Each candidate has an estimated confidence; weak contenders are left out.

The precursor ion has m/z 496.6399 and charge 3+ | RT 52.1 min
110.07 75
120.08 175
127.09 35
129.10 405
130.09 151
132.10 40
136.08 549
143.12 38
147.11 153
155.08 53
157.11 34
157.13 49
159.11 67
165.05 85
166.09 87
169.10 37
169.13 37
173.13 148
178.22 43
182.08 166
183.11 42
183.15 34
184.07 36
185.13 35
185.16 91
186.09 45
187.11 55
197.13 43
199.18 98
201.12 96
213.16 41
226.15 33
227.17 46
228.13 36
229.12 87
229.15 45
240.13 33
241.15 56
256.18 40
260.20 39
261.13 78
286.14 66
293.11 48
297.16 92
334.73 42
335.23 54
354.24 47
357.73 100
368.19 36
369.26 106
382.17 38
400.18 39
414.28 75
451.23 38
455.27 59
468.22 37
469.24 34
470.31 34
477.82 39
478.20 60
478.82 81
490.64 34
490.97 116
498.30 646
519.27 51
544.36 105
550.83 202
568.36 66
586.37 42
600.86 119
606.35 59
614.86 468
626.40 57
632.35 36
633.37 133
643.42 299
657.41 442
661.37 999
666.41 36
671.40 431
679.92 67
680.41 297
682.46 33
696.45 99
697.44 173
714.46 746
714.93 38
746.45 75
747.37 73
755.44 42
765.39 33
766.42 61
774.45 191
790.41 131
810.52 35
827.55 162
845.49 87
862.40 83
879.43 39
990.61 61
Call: RVLEYLAVRQLK, probability 0.99
Calculated monoisotopic mass: 1486.8984 Da; Bond coverage: 11 of 11; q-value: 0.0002; Source protein: Lon protease homolog 2, peroxisomal (LONP2, Q86WA8); Residues: 352-363; Protein's organism: Homo sapiens; Precursor neutral mass: 1486.898 Da; Order taken from the database: none
Fragment ions: 120.08 b2-NH3++; 129.10 y1-H2O; 130.09 y1-NH3; 136.08 Y immonium; 147.11 y1; 157.13 LA-CO internal; 185.13 LA internal; 185.16 VL-CO internal; 213.16 VL internal; 256.18 b2; 260.20 y2; 293.11 EY internal; 357.73 y6++; 369.26 b3; 414.28 y7++; 455.27 AVRQ internal; 470.31 a4; 490.64 precursor-H2O+++; 490.97 precursor-NH3+++; 498.30 b4; 544.36 y4; 550.83 b9++; 606.35 b10-NH3++; 614.86 b10++; 626.40 y5-NH3; 633.37 a5; 643.42 y5; 657.41 y11-H2O++; 661.37 b5; 666.41 y11++; 671.40 b11++; 697.44 y6-NH3; 714.46 y6; 746.45 a6; 774.45 b6; 810.52 y7-NH3; 827.55 y7; 845.49 b7; 990.61 y8

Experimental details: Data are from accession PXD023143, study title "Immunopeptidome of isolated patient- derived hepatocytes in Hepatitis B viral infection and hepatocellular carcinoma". The biological material was derived from Homo sapiens. Conditions of this sample: extract: HLA-I bound peptides (immunoprecipitation). Was there a digestion step? No, the peptides were measured without protease treatment. MS instrument: Orbitrap Fusion Lumos | fragmentation: HCD.